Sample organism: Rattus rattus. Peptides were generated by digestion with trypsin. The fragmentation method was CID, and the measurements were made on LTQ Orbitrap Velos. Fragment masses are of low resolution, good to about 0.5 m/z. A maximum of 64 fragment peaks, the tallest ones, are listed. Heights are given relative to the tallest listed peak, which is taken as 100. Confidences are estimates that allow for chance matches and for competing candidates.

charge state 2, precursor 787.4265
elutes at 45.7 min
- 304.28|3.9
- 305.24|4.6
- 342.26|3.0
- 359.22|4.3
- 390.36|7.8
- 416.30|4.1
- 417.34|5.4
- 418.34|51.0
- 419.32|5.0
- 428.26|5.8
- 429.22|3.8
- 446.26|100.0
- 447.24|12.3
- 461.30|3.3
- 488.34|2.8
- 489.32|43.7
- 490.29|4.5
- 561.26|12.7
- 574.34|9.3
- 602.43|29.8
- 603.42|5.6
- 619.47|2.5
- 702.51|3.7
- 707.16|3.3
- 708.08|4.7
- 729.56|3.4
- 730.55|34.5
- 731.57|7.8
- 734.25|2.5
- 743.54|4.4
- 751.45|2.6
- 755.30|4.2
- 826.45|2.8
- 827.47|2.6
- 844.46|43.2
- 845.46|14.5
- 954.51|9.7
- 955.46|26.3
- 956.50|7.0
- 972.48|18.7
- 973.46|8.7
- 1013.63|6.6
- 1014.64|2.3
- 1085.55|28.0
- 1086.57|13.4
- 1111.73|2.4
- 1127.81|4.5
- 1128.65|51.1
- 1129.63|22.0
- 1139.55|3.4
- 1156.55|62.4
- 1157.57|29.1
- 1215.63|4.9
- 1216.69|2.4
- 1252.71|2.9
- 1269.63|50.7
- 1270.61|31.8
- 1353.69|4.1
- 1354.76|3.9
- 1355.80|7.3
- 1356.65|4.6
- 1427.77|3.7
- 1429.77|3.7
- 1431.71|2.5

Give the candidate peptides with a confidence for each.
(+304.21)-LAIQGPEDSPSR
How sure: secure, 99%
Next best: nothing close

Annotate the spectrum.
342.26 → y3-NH3
359.22 → y3
390.36 → a1
418.34 → b1
419.32 → b1 13C
428.26 → y4-H2O
446.26 → y4
447.24 → y4 13C
461.30 → a2
489.32 → b2
490.29 → b2 13C
561.26 → y5
574.34 → a3
602.43 → b3
603.42 → b3 13C
702.51 → a4
730.55 → b4
731.57 → b4 13C
826.45 → y8-H2O
844.46 → y8
845.46 → y8 13C
954.51 → y9-H2O
955.46 → y9-NH3
956.50 → y9-NH3 13C
972.48 → y9
973.46 → y9 13C
1013.63 → b7
1014.64 → b7 13C
1085.55 → y10
1086.57 → y10 13C
1111.73 → b8-NH3
1128.65 → b8
1129.63 → b8 13C
1139.55 → y11-NH3
1156.55 → y11
1157.57 → y11 13C
1215.63 → b9
1216.69 → b9 13C